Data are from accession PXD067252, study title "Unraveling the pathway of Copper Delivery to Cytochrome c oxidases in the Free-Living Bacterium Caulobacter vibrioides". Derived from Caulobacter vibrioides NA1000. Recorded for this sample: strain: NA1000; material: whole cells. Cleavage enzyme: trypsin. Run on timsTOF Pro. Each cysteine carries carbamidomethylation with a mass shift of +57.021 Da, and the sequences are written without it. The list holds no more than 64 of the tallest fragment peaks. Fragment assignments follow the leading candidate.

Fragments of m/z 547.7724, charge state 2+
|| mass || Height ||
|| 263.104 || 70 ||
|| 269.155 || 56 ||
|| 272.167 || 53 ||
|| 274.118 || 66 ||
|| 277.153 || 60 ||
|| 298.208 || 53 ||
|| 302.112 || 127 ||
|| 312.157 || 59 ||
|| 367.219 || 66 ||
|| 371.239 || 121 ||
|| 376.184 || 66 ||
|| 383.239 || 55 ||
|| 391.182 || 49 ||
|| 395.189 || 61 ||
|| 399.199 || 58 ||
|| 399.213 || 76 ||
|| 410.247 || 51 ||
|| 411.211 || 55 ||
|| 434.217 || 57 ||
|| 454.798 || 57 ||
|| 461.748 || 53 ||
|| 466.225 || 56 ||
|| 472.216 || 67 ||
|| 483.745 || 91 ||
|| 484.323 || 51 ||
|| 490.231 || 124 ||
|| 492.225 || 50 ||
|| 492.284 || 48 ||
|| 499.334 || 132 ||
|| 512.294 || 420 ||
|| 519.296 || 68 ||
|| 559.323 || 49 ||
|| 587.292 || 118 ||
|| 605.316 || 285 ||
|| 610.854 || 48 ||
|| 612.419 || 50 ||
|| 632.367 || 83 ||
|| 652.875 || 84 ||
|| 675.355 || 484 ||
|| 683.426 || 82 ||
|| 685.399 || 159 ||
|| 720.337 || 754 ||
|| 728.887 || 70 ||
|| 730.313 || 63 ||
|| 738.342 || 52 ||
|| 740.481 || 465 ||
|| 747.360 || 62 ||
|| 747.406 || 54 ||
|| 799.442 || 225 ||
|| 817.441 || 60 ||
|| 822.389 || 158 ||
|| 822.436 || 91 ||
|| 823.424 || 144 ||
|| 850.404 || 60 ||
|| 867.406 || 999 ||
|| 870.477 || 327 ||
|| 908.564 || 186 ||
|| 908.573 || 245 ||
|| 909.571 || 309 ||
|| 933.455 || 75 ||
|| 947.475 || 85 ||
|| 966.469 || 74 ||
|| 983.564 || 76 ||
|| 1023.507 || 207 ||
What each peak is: 391.18 y3, 492.23 y4, 605.32 y5, 720.34 y6, 867.41 y7, 966.47 y8, 483.75 y8^2+, 1023.51 y9, 490.23 b5, 587.29 y5-18, 472.22 b5-18, 376.18 internal FN[Deamidated]L
Top candidate: AGVFN[Deamidated]LTDEK
Confidence in the match: 0.99
Competing matches: none
Modified residues: deamidation on N5; Monoisotopic mass: 1093.5292 Da; Error: +1.0 ppm; Explained intensity: 33%; Backbone bonds with an ion: 7 of 9; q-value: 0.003; Order not shown by the fragments: D8-K10